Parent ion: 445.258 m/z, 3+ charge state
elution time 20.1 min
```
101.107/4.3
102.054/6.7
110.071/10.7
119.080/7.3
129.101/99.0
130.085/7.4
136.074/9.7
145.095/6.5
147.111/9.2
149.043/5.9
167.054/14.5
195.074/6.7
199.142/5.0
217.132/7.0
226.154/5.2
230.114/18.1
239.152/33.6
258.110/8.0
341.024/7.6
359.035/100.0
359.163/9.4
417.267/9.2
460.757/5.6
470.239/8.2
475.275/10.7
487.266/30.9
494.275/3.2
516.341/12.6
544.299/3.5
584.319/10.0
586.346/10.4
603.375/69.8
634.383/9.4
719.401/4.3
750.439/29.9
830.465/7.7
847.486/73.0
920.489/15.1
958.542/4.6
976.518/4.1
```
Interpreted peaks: 147.111 is y1 +K, 417.267 is y3 +RN, 516.341 is y4 +V, 603.375 is y5 +S, 750.439 is y6 +F, 847.486 is y7 +P, 976.518 is y8 +E, 487.266 is b4, 584.319 is b5 +P, 130.085 is y1-17, 586.346 is y5-17, 830.465 is y7-17, 958.542 is y8-18, 544.299 is y9-17^2, 470.239 is b4-17, 101.107 is a1, 359.163 is TQE internal, 102.054 is imm E
Suggested sequence: KTQEPFSVRNK
Conf.: 0.99
Could also be: none
Modifications: none | Monoisotopic mass: 1332.7150 Da | Intensity explained: 44% | Protein match: mRNA-capping enzyme (RNGTT, O60942) | Residues: 403-413 | Organism: Homo sapiens | Precursor neutral mass: 1332.752 Da | Residues the ladder does not order: K1-Q3, R9-N10

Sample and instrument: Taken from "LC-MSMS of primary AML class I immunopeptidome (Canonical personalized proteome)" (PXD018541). This one is from Homo sapiens. The sample: material: leukemic blasts; clinical group: acute myeloid leukemia; extract: MHC class I peptides. Take into account that no protease digestion was applied to these peptides. MS/MS acquired on Q Exactive HF.